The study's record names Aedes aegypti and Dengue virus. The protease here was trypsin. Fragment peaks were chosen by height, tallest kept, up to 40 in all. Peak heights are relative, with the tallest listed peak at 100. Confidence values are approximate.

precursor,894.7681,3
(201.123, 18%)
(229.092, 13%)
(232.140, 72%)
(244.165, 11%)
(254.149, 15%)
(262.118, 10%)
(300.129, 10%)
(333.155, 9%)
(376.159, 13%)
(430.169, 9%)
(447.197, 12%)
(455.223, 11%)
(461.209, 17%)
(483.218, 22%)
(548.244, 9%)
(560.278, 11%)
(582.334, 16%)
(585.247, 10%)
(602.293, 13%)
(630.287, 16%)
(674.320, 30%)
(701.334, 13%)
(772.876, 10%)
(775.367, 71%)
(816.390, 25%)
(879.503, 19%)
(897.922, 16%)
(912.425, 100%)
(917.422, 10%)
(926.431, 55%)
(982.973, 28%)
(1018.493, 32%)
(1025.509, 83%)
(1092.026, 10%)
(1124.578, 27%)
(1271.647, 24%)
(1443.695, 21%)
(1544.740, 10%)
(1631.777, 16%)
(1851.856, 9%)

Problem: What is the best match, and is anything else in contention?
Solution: VTANNFALGYSTGDFVLHTNVNDGR, probability 0.99

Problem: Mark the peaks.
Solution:
b2	201.12
internal NN	229.09
y2	232.14
a3	244.17
b3-H2O	254.15
internal NF	262.12
internal ANN	300.13
internal NFA	333.16
internal NNF	376.16
internal ANNF	447.20
y4	461.21
b5-NH3	483.22
y5	560.28
b6-NH3	630.29
y6	674.32
y14++	772.88
y7	775.37
y15++	816.39
y16++	897.92
y8	912.43
y17-H2O++	917.42
y17++	926.43
y18++	982.97
y19++	1018.49
y9	1025.51
y20++	1092.03
y10	1124.58
y11	1271.65
y13	1443.70
y14	1544.74
y15	1631.78
y17	1851.86

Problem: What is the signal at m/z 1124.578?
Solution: Assignment for m/z 1124.578: y10, i.e. the last 10 residues (VLHTNVNDGR), charge 1+.